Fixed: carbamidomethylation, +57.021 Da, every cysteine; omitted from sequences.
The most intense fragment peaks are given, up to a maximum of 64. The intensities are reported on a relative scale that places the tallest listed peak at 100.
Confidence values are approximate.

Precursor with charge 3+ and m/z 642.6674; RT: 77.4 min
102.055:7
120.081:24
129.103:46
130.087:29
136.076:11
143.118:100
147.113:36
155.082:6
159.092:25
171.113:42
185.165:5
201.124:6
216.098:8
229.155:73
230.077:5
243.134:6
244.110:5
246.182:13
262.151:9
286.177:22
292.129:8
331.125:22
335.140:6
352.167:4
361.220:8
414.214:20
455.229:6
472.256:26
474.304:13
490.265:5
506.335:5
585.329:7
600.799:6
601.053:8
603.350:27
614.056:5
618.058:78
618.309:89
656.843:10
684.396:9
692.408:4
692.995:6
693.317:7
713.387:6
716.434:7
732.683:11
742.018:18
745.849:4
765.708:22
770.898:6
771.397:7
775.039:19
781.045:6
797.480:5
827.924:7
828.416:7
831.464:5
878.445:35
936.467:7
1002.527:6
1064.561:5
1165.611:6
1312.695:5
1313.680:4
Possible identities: {"AVTNDIFTKEDGEFLVK": 0.99}
Formula: C87H136N20O29
Precursor mass error: +1.1 ppm
Intensity explained: 46%
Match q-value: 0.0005
From protein: Urease accessory protein G (AXG93_2145s1800, A0A176VYN0)
Organism: Marchantia polymorpha
Observed mass: 1924.980 Da
Residues the ladder does not order: A1-V2, E10-E13, F14-L15
Matched peaks:
102.055:7 imm(E)
120.081:24 imm(F)
129.103:46 y1-18
130.087:29 y1-17
136.076:11 n/a
143.118:100 a2
147.113:36 y1
155.082:6 n/a
159.092:25 n/a
171.113:42 b2
185.165:5 n/a
201.124:6 n/a
216.098:8 n/a
229.155:73 y2-17
230.077:5 n/a
243.134:6 n/a
244.110:5 n/a
246.182:13 y2
262.151:9 n/a
286.177:22 n/a
292.129:8 n/a
331.125:22 internal-TND
335.140:6 n/a
352.167:4 n/a
361.220:8 n/a
414.214:20 n/a
455.229:6 n/a
472.256:26 n/a
474.304:13 n/a
490.265:5 n/a
506.335:5 y4
585.329:7 n/a
600.799:6 n/a
601.053:8 n/a
603.350:27 n/a
614.056:5 n/a
618.058:78 n/a
618.309:89 n/a
656.843:10 y11^2
684.396:9 n/a
692.408:4 n/a
692.995:6 n/a
693.317:7 n/a
713.387:6 y12^2
716.434:7 n/a
732.683:11 n/a
742.018:18 n/a
745.849:4 n/a
765.708:22 n/a
770.898:6 y13^2
771.397:7 y13^2+i
775.039:19 n/a
781.045:6 n/a
797.480:5 n/a
827.924:7 y14^2
828.416:7 n/a
831.464:5 n/a
878.445:35 y15^2
936.467:7 y8
1002.527:6 n/a
1064.561:5 y9
1165.611:6 y10
1312.695:5 n/a
1313.680:4 n/a

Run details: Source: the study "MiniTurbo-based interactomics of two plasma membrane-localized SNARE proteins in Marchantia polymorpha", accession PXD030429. Sample source (organism): Marchantia polymorpha. The peptides come from proteins digested with trypsin. Mass spectrometer Q Exactive, fragmentation HCD.